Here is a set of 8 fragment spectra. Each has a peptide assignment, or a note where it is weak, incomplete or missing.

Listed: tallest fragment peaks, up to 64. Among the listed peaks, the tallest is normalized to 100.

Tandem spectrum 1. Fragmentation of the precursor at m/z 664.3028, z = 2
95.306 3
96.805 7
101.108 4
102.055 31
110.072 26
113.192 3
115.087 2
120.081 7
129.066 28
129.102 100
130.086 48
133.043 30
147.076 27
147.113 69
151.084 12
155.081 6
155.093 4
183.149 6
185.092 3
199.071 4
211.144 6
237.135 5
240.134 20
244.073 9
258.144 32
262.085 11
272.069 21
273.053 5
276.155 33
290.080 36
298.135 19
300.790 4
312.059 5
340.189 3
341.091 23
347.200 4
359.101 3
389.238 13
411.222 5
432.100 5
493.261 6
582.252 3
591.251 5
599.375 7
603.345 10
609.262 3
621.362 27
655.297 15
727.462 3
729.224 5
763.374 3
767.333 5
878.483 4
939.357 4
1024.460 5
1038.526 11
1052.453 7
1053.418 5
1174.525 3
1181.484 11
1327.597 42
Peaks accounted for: y1 +K = 147.11, y2 +E = 276.16, y3 +L = 389.24, y5 +PL = 599.38, y6 +K = 727.46, y7 +E[+21.9819] = 878.48, y8 +C[+57.0215] = 1038.53, b2 +EC[+57.0215] = 290.08, b5 +C[+57.0215]E[+21.9819]K = 729.22, b7 +PL = 939.36, b8 +L = 1052.45, b9 +E = 1181.48, b9^2 = 591.25, y1-H2O = 129.10, y1-NH3 = 130.09, y2-H2O = 258.14, b2-H2O = 272.07, b3-H2O = 432.10, b9-H2O^2 = 582.25, a1 = 102.06, a2 = 262.09, a8 = 1024.46, p-H2O^2 = 655.30, p = 1327.60, internal PL-CO = 183.15, internal PL = 211.14, internal C[+57.0215]E[+21.9819] = 312.06, immonium K = 101.11, immonium C(cam) = 133.04
Candidate: EC[+57.0215]C[+57.0215]EKPLLEK with a sodium ion in place of a proton (+21.982 Da) (unlocalised) - probable
Protein match: Albumin (ALB, P02768)
Precursor neutral mass: 1326.591 Da

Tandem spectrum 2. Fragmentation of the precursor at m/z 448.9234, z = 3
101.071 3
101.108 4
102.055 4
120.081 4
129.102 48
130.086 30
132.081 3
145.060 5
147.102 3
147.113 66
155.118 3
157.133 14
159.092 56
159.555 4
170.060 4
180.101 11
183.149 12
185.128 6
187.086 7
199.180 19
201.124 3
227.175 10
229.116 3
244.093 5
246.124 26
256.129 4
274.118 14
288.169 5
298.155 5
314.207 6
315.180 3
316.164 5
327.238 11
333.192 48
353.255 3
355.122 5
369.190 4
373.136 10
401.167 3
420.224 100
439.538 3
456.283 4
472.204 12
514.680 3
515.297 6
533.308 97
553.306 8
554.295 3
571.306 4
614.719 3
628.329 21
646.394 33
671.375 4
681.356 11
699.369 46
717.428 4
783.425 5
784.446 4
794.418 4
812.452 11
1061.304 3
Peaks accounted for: y1 +K = 147.11, y2 +W = 333.19, y3 +S = 420.22, y4 +L = 533.31, y5 +L = 646.39, y6 +A = 717.43, b3 +KVV = 327.24, b4 +E = 456.28, b5 +N[+0.9840] = 571.31, b6 +G = 628.33, b7 +A = 699.37, b8 +L = 812.45, y1-H2O = 129.10, y1-NH3 = 130.09, y2-H2O = 315.18, y2-NH3 = 316.16, y4-H2O = 515.30, b3-H2O^2 = 155.12, b7-H2O = 681.36, a1 = 101.11, a7 = 671.38, internal AL-CO = 157.13, internal AL = 185.13, internal LL-CO = 199.18, internal LS = 201.12, internal LL = 227.18, internal VE = 229.12, internal N[+0.9840]GA = 244.09, internal SW-CO = 246.12, internal SW = 274.12, internal LLS = 314.21, internal EN[+0.9840]GA = 373.14, internal VEN[+0.9840]G = 401.17, immonium E = 102.06, immonium W = 159.09
Candidate: KVVEN[+0.9840]GALLSWK - secure
Modifications: deamidation on N5
Bond coverage: 9 of 11
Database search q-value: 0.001
Protein match: Dystroglycan 1 (DAG1, Q14118)
Precursor neutral mass: 1343.748 Da
Order taken from the database: K1-V3

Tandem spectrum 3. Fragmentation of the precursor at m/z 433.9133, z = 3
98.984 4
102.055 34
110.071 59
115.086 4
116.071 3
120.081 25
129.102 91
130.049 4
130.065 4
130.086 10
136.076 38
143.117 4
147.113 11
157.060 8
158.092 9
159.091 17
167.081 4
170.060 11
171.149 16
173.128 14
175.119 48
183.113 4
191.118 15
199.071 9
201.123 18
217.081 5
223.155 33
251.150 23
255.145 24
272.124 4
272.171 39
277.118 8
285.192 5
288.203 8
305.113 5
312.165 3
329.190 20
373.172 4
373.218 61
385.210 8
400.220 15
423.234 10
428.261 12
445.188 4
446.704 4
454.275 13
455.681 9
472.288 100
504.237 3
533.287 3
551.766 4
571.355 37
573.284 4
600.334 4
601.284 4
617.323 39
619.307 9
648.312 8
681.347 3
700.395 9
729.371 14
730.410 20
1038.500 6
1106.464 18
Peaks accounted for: y1 +R = 175.12, y2 +P = 272.17, y3 +T = 373.22, y4 +V = 472.29, y5 +V = 571.36, y6 +E = 700.40, b2 +[+57.0215]-VK = 285.19, b3 +D = 400.22, b5 +IS = 600.33, b6 +E = 729.37, y1-NH3 = 158.09, y2-NH3 = 255.15, y4-H2O = 454.28, y7-H2O^2 = 385.21, a1 = 129.10, internal IS-CO = 173.13, internal IS-H2O = 183.11, internal SE-H2O = 199.07, internal IS = 201.12, internal SE = 217.08, immonium E = 102.06
Candidate: [+57.0215]-VKDISEVVTPR - uncertain; else VK[+57.0215]DISEVVTPR - outside chance
Precursor neutral mass: 1298.718 Da

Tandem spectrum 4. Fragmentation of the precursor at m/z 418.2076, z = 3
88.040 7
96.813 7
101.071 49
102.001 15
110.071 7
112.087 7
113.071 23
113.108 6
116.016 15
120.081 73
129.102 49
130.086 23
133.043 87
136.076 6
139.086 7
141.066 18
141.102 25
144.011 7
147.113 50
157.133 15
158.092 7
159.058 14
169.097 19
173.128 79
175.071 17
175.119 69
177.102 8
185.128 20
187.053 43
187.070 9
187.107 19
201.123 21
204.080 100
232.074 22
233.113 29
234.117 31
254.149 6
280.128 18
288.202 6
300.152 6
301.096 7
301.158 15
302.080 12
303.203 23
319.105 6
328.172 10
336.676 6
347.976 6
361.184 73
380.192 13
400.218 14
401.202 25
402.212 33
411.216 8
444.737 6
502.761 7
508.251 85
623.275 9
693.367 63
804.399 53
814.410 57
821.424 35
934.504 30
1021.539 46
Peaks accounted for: y1 +R = 175.12, y3 +GE = 361.18, y4 +F = 508.25, y5 +K[+57.0215] = 693.37, y6 +Q = 821.42, y6^2 = 411.22, y7 +L = 934.50, y8 +S = 1021.54, b2 +C[+57.0215]A = 232.07, b3 +S = 319.11, y1-NH3 = 158.09, y6-NH3 = 804.40, y6-H2O^2 = 402.21, y8-NH3^2 = 502.76, b3-H2O = 301.10, a1 = 133.04, a2 = 204.08, internal SL-CO = 173.13, internal GE = 187.07, internal SL = 201.12, internal ASLQ = 400.22, immonium Q = 101.07, immonium R-NH3 = 112.09, immonium F = 120.08
Candidate: C[+57.0215]ASLQK[+57.0215]FGER - outside chance; else C[+57.0215]ASIQK[+57.0215]FGER - outside chance
Precursor neutral mass: 1251.601 Da

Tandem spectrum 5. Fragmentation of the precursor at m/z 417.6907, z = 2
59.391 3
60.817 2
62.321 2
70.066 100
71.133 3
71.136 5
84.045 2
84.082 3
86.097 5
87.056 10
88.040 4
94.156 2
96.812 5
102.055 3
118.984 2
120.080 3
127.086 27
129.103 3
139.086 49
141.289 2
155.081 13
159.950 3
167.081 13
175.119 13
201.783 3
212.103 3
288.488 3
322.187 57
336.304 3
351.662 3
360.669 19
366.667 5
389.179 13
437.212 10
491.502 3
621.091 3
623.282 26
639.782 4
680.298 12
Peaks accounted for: y1 +R = 175.12, y2 +F = 322.19, y3 +D = 437.21, y4 +E[+57.0215] = 623.28, y5 +G = 680.30, y6^2 +P = 389.18, b2 +GP = 155.08, b3 +G = 212.10, a2 = 127.09, immonium P = 70.07, immonium D = 88.04, immonium F = 120.08
Candidate: GPGE[+57.0215]DFR - favoured
Precursor neutral mass: 833.367 Da

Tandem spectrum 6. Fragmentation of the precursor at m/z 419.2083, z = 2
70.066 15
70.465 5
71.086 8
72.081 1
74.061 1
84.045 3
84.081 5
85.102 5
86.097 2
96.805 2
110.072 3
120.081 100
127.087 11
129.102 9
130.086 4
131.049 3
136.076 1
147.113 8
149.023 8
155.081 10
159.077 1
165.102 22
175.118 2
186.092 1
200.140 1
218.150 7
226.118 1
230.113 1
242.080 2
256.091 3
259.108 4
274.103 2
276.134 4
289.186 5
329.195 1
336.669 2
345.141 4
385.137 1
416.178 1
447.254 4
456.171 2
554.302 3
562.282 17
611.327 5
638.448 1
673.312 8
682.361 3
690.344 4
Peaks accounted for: y1 +K = 147.11, y2 +A = 218.15, y3 +A = 289.19, y5 +SA = 447.25, y6 +D = 562.28, y7 +Q = 690.34, b2 +FQ = 276.13, y1-H2O = 129.10, y1-NH3 = 130.09, y2-H2O = 200.14, y7-NH3 = 673.31, y7-H2O^2 = 336.67, b2-NH3 = 259.11, internal SA = 159.08, internal SAA = 230.11, internal DSA-H2O = 256.09, internal DSA = 274.10, internal DSAA = 345.14, immonium Q-NH3 = 84.05, immonium K-NH3 = 84.08, immonium F = 120.08
Candidate: FQDSAAAK - secure
Modifications: none
Bond coverage: 6 of 7
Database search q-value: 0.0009
Protein match: Alpha-1-antichymotrypsin (SERPINA3, P01011)
Precursor neutral mass: 836.402 Da
Order taken from the database: S4-A5

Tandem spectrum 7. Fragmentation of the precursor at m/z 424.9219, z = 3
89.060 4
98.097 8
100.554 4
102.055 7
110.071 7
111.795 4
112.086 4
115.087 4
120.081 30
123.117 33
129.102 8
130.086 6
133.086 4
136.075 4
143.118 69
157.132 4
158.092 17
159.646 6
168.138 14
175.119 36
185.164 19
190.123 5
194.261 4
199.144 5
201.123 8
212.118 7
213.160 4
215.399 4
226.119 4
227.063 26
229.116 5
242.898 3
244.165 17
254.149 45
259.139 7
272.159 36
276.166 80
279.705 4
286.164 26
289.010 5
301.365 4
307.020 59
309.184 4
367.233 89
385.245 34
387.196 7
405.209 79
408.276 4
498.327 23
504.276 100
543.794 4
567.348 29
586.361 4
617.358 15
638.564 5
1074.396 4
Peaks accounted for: y1 +R = 175.12, y2 +T = 276.17, y3 +E = 405.21, y4 +V = 504.28, y5 +L = 617.36, y5^2 = 309.18, b2 +[+57.0215]-IT = 272.16, b3 +L = 385.25, b4 +L = 498.33, y1-NH3 = 158.09, y2-NH3 = 259.14, y3-H2O = 387.20, b2-H2O = 254.15, b3-H2O = 367.23, b5-H2O = 567.35, a1 = 143.12, a2 = 244.17, internal LV-CO = 185.16, internal LS = 201.12, internal LV = 213.16, internal VE = 229.12, immonium E = 102.06, immonium R-NH3 = 112.09
Candidate: [+57.0215]-ITLLSALVETR - favoured
Precursor neutral mass: 1271.744 Da

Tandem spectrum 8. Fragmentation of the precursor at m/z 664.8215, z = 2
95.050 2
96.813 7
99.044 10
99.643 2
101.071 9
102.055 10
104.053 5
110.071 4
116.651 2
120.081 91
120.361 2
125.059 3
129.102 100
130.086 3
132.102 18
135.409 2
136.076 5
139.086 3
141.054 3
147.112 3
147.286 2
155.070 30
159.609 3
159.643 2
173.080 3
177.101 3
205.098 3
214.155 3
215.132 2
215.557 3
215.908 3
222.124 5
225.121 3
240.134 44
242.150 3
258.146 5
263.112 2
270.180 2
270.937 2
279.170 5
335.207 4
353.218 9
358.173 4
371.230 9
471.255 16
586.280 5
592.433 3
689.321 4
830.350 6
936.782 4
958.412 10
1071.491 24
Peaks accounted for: no assignments
Candidate: no confident match
Precursor neutral mass: 1327.628 Da

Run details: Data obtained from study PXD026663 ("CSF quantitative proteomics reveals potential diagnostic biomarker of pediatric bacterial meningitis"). Derived from Homo sapiens. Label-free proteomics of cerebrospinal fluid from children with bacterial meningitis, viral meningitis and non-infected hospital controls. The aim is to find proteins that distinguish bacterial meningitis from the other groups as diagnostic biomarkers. CSF 50 ul, RapigestSF denaturation, DTT reduction, IAM alkylation, overnight trypsin digestion, desalting; nanoLC (EASY-nLC 1000) Q Exactive Plus, 120 min gradient, DDA HCD. Proteolytic enzyme: trypsin. Fragment peaks have been charge-reduced to 1+ wherever their charge could be determined.